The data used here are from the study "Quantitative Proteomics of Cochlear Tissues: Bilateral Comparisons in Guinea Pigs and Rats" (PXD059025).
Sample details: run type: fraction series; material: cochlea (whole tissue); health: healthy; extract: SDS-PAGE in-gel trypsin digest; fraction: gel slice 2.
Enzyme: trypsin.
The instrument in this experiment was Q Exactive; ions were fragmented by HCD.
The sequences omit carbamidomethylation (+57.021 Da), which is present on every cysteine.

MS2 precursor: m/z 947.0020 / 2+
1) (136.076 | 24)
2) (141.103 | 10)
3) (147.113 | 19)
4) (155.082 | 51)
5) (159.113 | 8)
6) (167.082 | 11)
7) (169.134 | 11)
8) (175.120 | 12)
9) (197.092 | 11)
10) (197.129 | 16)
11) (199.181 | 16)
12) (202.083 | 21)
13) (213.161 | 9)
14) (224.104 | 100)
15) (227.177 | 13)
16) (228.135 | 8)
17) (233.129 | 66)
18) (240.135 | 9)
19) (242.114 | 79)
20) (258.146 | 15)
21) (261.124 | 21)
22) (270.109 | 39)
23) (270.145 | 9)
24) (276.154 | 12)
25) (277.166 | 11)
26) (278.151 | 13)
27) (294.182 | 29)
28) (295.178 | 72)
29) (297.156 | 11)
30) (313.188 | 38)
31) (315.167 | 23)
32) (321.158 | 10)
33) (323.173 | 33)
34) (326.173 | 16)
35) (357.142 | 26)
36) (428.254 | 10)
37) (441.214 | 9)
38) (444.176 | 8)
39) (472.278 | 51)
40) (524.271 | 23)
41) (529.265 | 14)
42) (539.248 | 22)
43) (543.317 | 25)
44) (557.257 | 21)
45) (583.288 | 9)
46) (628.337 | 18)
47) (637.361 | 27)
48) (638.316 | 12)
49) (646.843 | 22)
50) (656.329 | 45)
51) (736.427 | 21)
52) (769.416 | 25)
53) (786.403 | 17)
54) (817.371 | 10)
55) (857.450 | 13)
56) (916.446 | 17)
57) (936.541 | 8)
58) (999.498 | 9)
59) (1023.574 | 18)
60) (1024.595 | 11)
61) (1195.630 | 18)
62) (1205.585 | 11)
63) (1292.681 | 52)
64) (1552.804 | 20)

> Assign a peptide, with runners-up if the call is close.
GPSVPYPGDSSLVITEFK
Confidence: 99%
Close rivals: nothing close

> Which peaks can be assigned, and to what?
136.08 [immonium Y] | 147.11 [y1] | 155.08 [b2] | 224.10 [b3-H2O] | 242.11 [b3] | 270.11 [int PGD] | 294.18 [y2] | 323.17 [b4-H2O] | 357.14 [int PGDS] | 444.18 [int PGDSS] | 524.27 [y4] | 557.26 [int PGDSSL] | 583.29 [b6-H2O] | 637.36 [y5] | 646.84 [y12(2+)] | 736.43 [y6] | 936.54 [y8] | 1023.57 [y9] | 1195.63 [y11] | 1292.68 [y12] | 1552.80 [y14]
Probable second peptide in the scan: LLSNLFANYAGADAPVEK (2+, m/z 947.00): 227.18 [b2] | 276.15 [y2] | 428.25 [b4] | 472.28 [y4] | 543.32 [y5] | 786.40 [y8] | 1205.59 [y12]